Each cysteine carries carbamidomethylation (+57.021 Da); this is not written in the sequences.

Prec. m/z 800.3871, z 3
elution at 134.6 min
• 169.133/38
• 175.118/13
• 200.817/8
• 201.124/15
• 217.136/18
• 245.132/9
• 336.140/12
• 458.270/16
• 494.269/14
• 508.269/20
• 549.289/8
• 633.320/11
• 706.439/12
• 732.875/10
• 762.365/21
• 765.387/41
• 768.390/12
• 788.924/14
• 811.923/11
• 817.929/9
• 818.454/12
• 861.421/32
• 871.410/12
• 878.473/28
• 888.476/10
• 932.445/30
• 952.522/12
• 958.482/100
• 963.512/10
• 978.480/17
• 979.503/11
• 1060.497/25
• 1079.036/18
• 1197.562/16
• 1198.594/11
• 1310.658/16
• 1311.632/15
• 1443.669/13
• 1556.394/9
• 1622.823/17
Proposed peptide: KGPFFGLACFANMPVESELER
Assignment confidence: 90%
Competing matches: none
Modifications: only the fixed ones; Chemical formula: C108H163N27O31S2; Error: -2.3 ppm; Backbone bonds with an ion: 8 of 20; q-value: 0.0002; Measured neutral mass: 2398.139 Da
Fragment assignments:
• 169.133/38 <?>
• 175.118/13 <y(1)>
• 200.817/8 <?>
• 201.124/15 <?>
• 217.136/18 <?>
• 245.132/9 <?>
• 336.140/12 <?>
• 458.270/16 <?>
• 494.269/14 <?>
• 508.269/20 <?>
• 549.289/8 <?>
• 633.320/11 <y(5)>
• 706.439/12 <?>
• 732.875/10 <?>
• 762.365/21 <y(6)>
• 765.387/41 <?>
• 768.390/12 <?>
• 788.924/14 <?>
• 811.923/11 <?>
• 817.929/9 <?>
• 818.454/12 <b(8)>
• 861.421/32 <y(7)>
• 871.410/12 <?>
• 878.473/28 <?>
• 888.476/10 <?>
• 932.445/30 <?>
• 952.522/12 <?>
• 958.482/100 <y(8)>
• 963.512/10 <?>
• 978.480/17 <b(9)>
• 979.503/11 <?>
• 1060.497/25 <?>
• 1079.036/18 <?>
• 1197.562/16 <?>
• 1198.594/11 <?>
• 1310.658/16 <b(12)>
• 1311.632/15 <?>
• 1443.669/13 <?>
• 1556.394/9 <?>
• 1622.823/17 <?>
Apparently also in the isolation window: GRPEPLDLHLGMFLPTLLHQATAEQQER/4 at m/z 800.17, with 765.387: b(7), 878.473: b(8), 932.445: y(8), 1060.497: y(9), 1197.562: y(10)

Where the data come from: Origin (species): Homo sapiens. Sample details: material: retinal pigment epithelium, organelle-enriched fraction; clinical group: early AMD (Minnesota Grading System stage 2). Peptides were produced with trypsin as the protease. Source instrument: Orbitrap Fusion Lumos.